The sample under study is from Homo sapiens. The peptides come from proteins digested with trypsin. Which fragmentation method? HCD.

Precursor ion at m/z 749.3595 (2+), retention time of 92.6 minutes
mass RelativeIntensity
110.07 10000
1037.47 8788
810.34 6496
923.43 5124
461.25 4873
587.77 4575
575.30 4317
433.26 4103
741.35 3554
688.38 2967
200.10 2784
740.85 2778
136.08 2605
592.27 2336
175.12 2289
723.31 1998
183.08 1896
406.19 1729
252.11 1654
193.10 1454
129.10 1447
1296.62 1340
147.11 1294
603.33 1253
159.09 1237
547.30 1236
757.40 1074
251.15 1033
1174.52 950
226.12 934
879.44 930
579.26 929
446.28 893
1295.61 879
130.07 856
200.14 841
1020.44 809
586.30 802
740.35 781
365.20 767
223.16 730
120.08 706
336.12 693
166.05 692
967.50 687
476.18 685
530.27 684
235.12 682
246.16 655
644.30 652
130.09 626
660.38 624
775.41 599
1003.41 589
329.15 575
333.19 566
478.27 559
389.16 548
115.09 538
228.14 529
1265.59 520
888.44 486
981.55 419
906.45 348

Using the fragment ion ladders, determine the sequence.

The precursor ion (m/z 749.3595, charge 2+) has a neutral mass of 1496.704 Da.

y ions read from the C-terminal end; the starting point is water plus a proton (19.018):
y1 175.12: +156.10 = R
y2 246.16: +71.04 = A
y3 406.19: +160.03 = C(+57.02)
y4 592.27: +186.08 = W
y5 723.31: +131.04 = M
y6 810.34: +87.03 = S
y7 923.43: +113.09 = L/I
y8 1037.47: +114.04 = N
y9 1174.52: +137.05 = H
Delta mass, final y ion to intact peptide (MH+): 323.19 = residues not identified by this step

b series read N-terminus first; origin at a proton (1.007):
b(n) 461.25: +460.24 = residues not identified by this step
b(n) 575.30: +114.05 = N
b(n) 688.38: +113.08 = L/I
b(n) 775.41: +87.03 = S
b(n) 906.45: +131.04 = M

The steps fix [gap 323.19]HNLSMWC(cam)AR, where a mass stands for residues that they leave open. L is written for L/I.

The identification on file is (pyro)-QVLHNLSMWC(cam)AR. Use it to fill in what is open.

- (pyro)-QVL: calculated 323.185, observed 323.19
The whole peptide comes to 1496.702 Da, against 1496.704 measured.

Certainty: confident
Fragment matches: 175.12 is y1; 246.16 is y2; 406.19 is y3; 592.27 is y4; 723.31 is y5; 810.34 is y6; 923.43 is y7; 1037.47 is y8; 1174.52 is y9; 587.77 is y9++; 644.30 is y10++; 461.25 is b4; 575.30 is b5; 688.38 is b6; 775.41 is b7; 906.45 is b8; 389.16 is y3-NH3; 1020.44 is y8-NH3; 579.26 is y9-NH3++; 193.10 is b2-H2O; 757.40 is b7-H2O; 888.44 is b8-H2O; 433.26 is a4; 660.38 is a6; 740.35 is prec-H2O++; 740.85 is prec-NH3++; 200.14 is int(NL-CO); 223.16 is int(LH-CO); 228.14 is int(NL); 251.15 is int(LH); 252.11 is int(HN); 365.20 is int(LHN); 110.07 is imm H; 159.09 is imm W